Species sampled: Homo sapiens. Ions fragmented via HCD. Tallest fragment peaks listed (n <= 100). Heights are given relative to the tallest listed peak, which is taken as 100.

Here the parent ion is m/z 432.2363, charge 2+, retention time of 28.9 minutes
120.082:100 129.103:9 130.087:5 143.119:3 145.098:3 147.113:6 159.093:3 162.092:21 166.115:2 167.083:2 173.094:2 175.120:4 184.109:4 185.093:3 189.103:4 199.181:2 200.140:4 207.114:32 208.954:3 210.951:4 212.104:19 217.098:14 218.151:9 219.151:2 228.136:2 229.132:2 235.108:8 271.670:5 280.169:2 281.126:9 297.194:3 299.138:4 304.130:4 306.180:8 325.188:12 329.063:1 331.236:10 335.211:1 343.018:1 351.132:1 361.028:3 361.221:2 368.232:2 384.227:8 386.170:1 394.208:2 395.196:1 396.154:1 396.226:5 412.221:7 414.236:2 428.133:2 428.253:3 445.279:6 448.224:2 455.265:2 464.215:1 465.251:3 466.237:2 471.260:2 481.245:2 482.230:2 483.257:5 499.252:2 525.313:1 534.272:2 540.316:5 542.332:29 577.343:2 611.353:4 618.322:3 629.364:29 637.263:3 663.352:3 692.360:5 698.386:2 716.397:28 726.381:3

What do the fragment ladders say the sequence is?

Precursor neutral mass is 862.458 Da (m/z 432.2363, charge state 2+).

y ladder, read from the C-terminal end, beginning with water plus a proton (19.018):
y1 147.113: +128.095 = K
y2 218.151: +71.038 = A
y3 331.236: +113.085 = L/I
y4 445.279: +114.043 = N
y5 542.332: +97.053 = P
y6 629.364: +87.032 = S
y7 716.397: +87.033 = S
What is left from the last y ion to MH+: 147.07 = F

For the matched peptide, FSSPNIAK, the calculated mass is 862.455 Da. Note that the steps do not separate L from I.

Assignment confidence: 99%
Peak assignments:
mz,ion
120.082,imm. F
207.114,a2
629.364,y6
542.332,y5
716.397,y7
212.104,int(PN)
217.098,b2-H2O
325.188,int(PNI)
331.236,y3
218.151,y2
129.103,y1-H2O
281.126,int(SPN-H2O)
306.180,y6-H2O^2+
235.108,b2
412.221,int(SPNI)
445.279,y4
147.113,y1
396.226,int(PNIA)
271.670,y5^2+
130.087,y1-NH3
299.138,int(SPN)
200.140,y2-H2O
611.353,y6-H2O
184.109,int(PN-CO)
304.130,b3-H2O
428.253,y4-NH3
185.093,int(SP)
698.386,y7-H2O
167.083,int(SP-H2O)
228.136,int(NI)
386.170,int(SSPN)